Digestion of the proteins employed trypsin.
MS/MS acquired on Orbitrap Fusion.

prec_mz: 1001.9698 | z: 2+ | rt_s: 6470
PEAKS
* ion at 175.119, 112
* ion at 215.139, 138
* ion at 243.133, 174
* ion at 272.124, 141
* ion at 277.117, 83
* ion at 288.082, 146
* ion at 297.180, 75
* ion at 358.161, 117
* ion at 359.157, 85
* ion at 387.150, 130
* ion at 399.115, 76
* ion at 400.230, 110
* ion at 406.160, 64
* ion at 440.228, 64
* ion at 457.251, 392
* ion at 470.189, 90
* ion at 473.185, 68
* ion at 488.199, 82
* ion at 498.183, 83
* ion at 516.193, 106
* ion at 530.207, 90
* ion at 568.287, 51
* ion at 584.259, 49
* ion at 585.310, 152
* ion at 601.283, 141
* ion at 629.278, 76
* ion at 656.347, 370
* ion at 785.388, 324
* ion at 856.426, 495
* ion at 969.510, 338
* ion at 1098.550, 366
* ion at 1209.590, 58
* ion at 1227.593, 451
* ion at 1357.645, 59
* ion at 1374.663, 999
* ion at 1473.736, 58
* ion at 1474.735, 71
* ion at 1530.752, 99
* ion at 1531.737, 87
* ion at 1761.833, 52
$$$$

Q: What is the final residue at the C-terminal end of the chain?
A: R, that is, arginine.

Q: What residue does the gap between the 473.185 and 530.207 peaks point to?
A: The interval measures 57.022 and matches glycine (G), residue mass 57.021.

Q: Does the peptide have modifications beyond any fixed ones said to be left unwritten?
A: No, none.

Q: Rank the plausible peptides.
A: LEDDGVFEELAEAQGPQR (99%)

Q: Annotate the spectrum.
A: y1 at 175.12, a2 at 215.14, b2 at 243.13, DGV internal at 272.12, FE internal at 277.12, DDG internal at 288.08, b3 at 358.16, DDGV internal at 387.15, y3 at 400.23, FEE internal at 406.16, y4-17 at 440.23, y4 at 457.25, b4 at 473.19, b5 at 530.21, y5-17 at 568.29, y5 at 585.31, a6 at 601.28, b6 at 629.28, y6 at 656.35, y7 at 785.39, y8 at 856.43, y9 at 969.51, y10 at 1098.55, y11-18 at 1209.59, y11 at 1227.59, y12-17 at 1357.65, y12 at 1374.66, y13 at 1473.74, y13 isotope at 1474.74, y14 at 1530.75

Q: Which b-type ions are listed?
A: b2, b3, b4, b5 and b6.